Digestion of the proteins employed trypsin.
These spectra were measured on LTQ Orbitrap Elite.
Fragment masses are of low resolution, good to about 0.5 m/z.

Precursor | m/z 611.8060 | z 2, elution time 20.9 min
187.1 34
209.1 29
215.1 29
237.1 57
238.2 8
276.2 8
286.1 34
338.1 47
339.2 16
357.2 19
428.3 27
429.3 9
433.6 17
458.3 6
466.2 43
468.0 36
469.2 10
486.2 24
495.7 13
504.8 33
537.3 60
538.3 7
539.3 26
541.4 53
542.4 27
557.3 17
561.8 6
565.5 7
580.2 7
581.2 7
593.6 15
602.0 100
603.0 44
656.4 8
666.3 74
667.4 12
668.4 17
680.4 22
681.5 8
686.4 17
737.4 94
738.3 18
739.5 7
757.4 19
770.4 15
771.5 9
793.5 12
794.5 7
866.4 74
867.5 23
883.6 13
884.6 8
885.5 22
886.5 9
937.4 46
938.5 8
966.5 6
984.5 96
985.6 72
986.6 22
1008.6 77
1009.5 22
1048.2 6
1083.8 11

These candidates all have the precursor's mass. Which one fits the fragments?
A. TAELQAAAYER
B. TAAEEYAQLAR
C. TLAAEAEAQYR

Answer: C

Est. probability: 99%
What each peak is:
y(6): 737.4
y(9): 1008.6
y(7): 866.4
y(5): 666.3
y(4): 537.3
y(2): 338.1
y(8): 937.4
y(3): 466.2
b(3): 286.1
a(2): 187.1
y(9)++: 504.8
b(2): 215.1
b(6)-H2O: 539.3
b(5): 486.2
y(9) isotope: 1009.5
b(9): 885.5
b(4): 357.2
b(8): 757.4
y(6) isotope: 738.3
b(6): 557.3
b(7): 686.4
b(7)-H2O: 668.4
y(5) isotope: 667.4
b(9) isotope: 886.5
y(8) isotope: 938.5
y(4) isotope: 538.3
y(10)++: 561.8
a(5): 458.3